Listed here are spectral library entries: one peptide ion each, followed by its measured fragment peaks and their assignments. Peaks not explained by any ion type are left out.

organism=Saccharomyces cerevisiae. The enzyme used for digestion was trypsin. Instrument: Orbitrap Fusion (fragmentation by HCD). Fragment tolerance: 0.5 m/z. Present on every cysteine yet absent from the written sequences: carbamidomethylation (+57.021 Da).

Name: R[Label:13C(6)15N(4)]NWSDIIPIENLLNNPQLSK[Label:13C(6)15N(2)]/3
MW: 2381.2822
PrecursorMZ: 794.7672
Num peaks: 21
137.13 8 y1-H2O
155.00 10 y1
159.17 12 imm. W
242.11 22 y2
355.17 8 y3
580.35 29 y5
581.34 10 y5 M+1
669.30 25 b5
670.36 11 b5 M+1
694.35 11 y6
731.64 15 b12^2
744.69 20 y13^2
782.35 42 b6
783.40 10 b6 M+1
808.36 28 y7
809.35 12 y7 M+1
878.42 9 b7-NH3
895.44 100 b7
896.40 42 b7 M+1
921.51 26 y8
1105.60 9 b9
Confidence: firm, 99%